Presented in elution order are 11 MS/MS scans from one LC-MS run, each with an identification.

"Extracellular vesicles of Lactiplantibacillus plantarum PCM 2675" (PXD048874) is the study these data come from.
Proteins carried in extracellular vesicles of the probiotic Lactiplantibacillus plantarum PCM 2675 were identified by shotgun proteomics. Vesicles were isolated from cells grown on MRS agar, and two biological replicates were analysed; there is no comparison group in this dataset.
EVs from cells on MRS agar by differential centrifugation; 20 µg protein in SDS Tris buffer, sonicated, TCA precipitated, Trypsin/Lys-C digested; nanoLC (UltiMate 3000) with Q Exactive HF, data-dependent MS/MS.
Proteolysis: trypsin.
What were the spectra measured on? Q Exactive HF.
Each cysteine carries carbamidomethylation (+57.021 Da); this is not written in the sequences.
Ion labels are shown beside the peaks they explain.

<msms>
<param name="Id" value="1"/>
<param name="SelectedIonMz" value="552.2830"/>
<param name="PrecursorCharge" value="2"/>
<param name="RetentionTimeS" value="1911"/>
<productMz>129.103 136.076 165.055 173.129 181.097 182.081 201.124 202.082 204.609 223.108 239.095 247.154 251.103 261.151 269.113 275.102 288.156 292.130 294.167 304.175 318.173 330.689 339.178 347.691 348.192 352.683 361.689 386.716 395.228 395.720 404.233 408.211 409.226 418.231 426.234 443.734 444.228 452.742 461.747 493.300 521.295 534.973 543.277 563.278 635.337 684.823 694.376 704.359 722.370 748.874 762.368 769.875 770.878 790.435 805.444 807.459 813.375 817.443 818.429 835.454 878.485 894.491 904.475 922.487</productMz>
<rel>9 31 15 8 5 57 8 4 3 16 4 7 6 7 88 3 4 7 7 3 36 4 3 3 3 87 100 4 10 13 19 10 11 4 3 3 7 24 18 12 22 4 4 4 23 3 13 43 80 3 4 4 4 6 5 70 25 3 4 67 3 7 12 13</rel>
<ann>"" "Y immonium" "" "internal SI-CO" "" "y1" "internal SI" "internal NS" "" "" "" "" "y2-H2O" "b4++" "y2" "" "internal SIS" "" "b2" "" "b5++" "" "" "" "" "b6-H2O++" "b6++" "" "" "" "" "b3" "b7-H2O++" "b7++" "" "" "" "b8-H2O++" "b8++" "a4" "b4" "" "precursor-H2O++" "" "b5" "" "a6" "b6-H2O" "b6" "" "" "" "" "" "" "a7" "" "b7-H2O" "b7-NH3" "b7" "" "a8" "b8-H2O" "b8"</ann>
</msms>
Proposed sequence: RHNINSISY, near certain, 99%
Mods: none

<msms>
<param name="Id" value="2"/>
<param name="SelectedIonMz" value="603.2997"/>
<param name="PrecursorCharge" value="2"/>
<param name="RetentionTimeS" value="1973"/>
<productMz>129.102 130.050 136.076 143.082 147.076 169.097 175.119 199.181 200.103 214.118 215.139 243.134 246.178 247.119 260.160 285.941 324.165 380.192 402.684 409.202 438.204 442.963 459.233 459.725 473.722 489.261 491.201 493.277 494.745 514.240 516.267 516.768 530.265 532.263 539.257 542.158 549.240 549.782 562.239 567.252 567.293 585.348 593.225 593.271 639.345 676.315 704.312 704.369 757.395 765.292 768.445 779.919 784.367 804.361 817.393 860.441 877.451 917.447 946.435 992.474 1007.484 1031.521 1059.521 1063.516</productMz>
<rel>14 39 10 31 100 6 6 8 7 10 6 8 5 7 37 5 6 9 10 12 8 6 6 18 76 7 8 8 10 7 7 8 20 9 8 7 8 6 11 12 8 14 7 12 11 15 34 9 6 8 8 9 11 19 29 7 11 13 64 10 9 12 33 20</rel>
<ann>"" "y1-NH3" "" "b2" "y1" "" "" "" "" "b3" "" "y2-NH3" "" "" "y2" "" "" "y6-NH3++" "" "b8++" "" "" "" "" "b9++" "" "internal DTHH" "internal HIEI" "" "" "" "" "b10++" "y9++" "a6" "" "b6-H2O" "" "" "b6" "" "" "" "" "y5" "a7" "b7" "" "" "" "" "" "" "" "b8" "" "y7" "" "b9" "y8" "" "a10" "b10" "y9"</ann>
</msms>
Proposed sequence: AAADTHHIEIQ, near certain, 99%
Mods: none

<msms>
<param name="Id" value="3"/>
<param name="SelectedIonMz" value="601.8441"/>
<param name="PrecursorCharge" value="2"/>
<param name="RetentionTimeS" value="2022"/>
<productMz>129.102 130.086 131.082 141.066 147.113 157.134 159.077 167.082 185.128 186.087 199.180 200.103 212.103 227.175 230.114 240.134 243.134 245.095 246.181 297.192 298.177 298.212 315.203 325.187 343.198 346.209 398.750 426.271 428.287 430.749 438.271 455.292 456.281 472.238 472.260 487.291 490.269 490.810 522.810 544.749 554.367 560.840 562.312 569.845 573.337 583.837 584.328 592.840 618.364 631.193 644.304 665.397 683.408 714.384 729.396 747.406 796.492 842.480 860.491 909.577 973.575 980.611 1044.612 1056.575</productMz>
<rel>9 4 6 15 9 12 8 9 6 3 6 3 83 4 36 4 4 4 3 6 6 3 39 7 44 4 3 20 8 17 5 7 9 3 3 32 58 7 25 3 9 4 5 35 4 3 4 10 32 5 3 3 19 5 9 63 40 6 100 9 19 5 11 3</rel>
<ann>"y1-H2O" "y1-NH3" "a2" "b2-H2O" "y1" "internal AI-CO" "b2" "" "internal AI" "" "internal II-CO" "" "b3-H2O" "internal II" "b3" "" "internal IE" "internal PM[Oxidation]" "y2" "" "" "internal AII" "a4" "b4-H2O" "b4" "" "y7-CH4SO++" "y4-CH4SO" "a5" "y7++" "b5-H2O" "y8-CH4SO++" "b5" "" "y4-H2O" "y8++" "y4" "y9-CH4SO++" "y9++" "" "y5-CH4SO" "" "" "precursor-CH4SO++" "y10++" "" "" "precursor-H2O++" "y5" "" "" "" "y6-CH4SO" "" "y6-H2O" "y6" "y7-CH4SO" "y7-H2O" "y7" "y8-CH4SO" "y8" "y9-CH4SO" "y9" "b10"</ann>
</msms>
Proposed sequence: GTAIIEKPM[Oxidation]VK, near certain, 99%
Mods: oxidation on M9

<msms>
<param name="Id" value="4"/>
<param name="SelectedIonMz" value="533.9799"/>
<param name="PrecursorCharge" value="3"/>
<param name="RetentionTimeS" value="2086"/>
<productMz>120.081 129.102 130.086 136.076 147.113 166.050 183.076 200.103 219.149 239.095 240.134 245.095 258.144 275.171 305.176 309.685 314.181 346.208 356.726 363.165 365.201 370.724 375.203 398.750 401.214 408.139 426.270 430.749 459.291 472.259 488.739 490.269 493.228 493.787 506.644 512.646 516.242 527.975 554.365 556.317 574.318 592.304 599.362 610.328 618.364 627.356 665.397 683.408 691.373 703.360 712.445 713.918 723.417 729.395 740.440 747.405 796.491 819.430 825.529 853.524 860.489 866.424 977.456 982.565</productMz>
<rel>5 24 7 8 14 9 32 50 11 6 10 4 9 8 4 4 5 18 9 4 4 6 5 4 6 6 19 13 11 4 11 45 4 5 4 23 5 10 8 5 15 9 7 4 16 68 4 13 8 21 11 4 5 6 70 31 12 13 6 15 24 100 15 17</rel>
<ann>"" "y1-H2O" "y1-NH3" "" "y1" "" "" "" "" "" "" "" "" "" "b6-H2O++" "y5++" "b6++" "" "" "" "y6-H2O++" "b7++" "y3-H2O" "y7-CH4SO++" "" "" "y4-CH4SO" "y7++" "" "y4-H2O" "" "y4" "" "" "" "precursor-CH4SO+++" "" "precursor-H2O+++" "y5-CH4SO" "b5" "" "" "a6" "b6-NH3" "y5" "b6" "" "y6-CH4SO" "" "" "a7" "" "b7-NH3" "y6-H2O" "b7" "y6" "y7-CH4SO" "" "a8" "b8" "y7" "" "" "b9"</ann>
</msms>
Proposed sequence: QLRGTAIIEKPM[Oxidation]VK, near certain, 99%
Mods: oxidation on M12
Probably co-isolated: AQYEDIAQK (2+), giving b2 200.103; y2 275.171; y3 346.208; b3 363.165; y4 459.291; y5 574.318; y6 703.360; y7 866.424

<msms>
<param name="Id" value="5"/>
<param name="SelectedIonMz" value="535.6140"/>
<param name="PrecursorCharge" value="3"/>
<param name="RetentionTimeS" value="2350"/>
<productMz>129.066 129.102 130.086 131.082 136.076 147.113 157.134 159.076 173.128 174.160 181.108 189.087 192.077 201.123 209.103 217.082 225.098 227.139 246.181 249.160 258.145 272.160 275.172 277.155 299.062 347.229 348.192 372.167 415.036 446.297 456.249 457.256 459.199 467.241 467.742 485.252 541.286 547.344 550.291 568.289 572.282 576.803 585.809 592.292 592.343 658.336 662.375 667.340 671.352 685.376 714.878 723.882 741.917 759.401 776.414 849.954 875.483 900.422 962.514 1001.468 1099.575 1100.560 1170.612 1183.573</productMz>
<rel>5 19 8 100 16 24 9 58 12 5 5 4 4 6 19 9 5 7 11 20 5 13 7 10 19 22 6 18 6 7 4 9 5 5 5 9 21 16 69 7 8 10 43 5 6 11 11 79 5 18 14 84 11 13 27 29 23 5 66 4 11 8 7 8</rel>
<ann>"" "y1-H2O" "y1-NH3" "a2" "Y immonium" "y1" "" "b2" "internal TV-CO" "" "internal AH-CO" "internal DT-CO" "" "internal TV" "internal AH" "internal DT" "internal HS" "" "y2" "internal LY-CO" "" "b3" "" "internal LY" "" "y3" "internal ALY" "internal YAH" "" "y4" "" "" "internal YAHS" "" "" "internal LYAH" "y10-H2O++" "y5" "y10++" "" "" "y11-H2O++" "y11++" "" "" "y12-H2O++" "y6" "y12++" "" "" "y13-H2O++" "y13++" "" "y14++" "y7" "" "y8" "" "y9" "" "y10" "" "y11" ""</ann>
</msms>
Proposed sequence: SALYAHSVNDTVTVK, near certain, 99%
Mods: none

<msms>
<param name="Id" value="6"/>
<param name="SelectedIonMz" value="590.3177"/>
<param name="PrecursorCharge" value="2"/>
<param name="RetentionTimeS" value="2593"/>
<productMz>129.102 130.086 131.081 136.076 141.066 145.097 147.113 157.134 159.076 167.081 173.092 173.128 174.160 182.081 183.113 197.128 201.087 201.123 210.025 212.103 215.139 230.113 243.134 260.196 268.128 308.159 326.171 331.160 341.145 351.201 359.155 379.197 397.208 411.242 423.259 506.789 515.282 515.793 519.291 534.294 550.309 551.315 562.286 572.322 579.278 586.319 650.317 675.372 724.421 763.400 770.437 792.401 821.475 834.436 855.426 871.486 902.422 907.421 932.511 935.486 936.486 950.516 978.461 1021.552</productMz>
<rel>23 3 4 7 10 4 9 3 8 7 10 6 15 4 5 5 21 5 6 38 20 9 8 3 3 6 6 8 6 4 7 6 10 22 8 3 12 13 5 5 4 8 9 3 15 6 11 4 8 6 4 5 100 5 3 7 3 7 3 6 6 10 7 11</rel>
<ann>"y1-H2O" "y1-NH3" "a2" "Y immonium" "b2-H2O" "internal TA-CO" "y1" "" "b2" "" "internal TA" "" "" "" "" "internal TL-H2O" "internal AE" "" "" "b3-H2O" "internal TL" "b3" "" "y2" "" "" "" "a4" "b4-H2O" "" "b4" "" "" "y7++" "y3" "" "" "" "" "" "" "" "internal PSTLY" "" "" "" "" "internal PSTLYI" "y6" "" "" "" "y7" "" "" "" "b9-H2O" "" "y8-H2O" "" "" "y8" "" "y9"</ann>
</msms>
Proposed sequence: GTAEPSTLYIK, near certain, 99%
Mods: none

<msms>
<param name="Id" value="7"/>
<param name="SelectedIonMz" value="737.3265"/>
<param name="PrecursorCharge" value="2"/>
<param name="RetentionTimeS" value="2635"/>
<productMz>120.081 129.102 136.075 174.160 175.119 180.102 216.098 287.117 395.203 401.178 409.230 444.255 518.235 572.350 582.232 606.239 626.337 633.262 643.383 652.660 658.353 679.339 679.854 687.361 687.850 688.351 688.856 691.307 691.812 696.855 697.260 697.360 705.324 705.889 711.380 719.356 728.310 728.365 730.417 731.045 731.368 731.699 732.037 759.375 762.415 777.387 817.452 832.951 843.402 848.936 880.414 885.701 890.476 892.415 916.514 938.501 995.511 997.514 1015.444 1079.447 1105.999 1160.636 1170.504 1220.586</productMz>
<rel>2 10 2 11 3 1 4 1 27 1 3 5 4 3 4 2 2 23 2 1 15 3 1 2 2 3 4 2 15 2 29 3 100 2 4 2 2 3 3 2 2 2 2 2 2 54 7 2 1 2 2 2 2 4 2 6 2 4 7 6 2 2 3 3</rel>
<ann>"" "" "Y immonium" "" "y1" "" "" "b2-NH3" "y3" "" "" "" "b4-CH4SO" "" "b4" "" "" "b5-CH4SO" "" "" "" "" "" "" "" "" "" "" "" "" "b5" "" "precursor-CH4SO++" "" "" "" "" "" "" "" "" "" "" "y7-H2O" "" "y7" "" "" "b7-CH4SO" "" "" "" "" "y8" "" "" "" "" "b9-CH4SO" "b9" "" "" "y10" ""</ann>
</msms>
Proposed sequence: M[Oxidation]RYDDPLGDYGR, very likely, 90%
Mods: oxidation on M1

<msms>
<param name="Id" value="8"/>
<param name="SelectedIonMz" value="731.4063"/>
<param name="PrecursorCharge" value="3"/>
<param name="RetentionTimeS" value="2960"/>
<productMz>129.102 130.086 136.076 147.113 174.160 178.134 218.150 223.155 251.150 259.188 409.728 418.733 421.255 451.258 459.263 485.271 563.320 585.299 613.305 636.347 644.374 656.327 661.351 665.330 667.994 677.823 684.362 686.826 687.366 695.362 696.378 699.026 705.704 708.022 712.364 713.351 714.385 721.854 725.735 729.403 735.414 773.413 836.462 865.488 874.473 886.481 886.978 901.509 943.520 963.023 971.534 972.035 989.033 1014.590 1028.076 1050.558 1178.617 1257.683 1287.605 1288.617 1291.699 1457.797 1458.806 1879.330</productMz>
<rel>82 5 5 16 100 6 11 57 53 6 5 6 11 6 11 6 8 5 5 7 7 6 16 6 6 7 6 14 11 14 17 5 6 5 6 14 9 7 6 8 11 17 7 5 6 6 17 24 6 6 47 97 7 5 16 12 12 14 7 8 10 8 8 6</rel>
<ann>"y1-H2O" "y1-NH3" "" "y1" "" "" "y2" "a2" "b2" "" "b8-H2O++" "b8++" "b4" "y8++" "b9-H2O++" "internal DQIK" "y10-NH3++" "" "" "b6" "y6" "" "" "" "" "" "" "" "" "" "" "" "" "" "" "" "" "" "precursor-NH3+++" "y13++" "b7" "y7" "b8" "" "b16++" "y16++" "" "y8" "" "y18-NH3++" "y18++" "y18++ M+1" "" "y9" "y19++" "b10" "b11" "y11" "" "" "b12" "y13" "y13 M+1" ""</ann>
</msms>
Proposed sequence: HIGLSQVTVDQIKEAQQVAK, near certain, 99%
Mods: none

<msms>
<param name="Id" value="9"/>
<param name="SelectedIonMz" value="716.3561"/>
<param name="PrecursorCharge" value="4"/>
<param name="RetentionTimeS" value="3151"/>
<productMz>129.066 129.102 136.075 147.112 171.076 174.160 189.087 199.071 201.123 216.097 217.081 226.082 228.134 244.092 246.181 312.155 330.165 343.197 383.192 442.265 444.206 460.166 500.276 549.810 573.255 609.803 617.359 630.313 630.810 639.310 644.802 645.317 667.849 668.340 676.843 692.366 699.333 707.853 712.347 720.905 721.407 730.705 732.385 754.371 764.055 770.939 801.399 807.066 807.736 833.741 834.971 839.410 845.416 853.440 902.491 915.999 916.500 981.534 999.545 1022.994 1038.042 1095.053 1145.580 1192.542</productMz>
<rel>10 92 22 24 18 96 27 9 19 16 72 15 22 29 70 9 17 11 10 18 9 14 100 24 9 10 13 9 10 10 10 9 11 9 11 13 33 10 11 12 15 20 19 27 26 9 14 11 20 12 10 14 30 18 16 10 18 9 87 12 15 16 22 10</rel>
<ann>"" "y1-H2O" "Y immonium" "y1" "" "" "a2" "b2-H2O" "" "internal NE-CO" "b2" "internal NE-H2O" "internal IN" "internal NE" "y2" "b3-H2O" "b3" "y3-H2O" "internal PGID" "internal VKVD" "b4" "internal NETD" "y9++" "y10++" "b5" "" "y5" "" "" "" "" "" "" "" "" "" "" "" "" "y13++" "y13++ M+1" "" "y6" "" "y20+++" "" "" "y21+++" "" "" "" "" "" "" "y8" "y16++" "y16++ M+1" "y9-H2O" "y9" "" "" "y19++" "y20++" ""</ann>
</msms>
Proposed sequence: TDINETDDQYQVKVDVPGIDKQDVK, near certain, 99%
Mods: none

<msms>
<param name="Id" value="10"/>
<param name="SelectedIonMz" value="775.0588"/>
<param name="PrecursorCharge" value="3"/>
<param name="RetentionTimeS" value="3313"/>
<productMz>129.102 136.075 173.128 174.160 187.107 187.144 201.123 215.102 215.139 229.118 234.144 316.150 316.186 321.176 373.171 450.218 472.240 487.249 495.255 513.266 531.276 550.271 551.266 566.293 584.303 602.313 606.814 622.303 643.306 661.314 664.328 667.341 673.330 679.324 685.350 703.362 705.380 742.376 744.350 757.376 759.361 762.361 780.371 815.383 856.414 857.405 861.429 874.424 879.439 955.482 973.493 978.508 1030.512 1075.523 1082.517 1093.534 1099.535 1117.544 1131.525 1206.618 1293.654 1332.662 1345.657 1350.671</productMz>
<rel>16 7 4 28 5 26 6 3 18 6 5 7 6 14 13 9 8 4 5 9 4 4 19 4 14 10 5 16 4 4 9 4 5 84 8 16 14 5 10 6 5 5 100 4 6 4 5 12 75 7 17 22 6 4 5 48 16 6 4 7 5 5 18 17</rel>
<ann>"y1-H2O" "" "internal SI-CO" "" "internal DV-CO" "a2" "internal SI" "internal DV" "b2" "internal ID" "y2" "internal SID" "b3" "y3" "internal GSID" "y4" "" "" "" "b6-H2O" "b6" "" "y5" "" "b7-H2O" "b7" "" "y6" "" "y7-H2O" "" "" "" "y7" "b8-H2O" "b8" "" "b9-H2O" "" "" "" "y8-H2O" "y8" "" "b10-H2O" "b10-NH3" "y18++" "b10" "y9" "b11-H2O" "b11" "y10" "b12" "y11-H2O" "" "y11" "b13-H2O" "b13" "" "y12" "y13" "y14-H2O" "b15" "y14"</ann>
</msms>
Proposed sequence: TLTGSAATGNVGSIDVVTGATESSK, near certain, 99%
Mods: none

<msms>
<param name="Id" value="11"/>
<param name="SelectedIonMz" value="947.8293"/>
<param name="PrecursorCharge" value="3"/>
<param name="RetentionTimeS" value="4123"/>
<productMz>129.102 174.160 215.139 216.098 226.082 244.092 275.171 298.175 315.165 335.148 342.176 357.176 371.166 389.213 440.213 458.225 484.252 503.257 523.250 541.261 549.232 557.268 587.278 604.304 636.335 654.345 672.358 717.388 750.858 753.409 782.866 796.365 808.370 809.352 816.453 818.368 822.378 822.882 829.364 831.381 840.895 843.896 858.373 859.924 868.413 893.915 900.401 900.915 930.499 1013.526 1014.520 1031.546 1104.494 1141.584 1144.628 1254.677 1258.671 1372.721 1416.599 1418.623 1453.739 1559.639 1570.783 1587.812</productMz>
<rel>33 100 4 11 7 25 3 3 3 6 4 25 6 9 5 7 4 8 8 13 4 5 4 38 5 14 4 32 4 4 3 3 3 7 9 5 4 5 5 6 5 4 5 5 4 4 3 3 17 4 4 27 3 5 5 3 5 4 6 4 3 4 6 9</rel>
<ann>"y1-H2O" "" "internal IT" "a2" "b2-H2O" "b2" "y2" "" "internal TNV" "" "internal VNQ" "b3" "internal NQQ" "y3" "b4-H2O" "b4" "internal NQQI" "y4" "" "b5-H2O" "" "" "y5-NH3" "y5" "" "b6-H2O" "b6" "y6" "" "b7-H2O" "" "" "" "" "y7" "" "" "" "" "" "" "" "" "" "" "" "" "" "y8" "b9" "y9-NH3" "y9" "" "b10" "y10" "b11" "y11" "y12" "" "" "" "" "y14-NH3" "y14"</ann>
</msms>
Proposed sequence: NEITTIVNQQITNNNLTNVITNNQK, near certain, 99%
Mods: none